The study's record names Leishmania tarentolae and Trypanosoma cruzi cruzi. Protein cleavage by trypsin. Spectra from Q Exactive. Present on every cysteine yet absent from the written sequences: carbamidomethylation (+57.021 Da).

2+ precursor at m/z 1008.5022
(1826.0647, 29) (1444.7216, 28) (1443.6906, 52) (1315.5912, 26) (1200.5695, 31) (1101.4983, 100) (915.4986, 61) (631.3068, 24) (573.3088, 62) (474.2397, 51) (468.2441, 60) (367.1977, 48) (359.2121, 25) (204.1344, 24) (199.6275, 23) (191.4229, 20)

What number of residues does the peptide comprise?
The peptide is 17 residues long.

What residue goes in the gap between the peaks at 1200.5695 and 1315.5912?
For a gap of 115.0217, the match is aspartate (D), with residue mass 115.0269.

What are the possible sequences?
KMVDVKDVPQNMYTYGK, probability 0.99

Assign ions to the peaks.
204.13 -> y2, 359.21 -> b3, 367.20 -> y3, 468.24 -> y4, 474.24 -> b4, 573.31 -> b5, 631.31 -> y5, 915.50 -> b8, 1101.50 -> y9, 1200.57 -> y10, 1315.59 -> y11, 1443.69 -> y12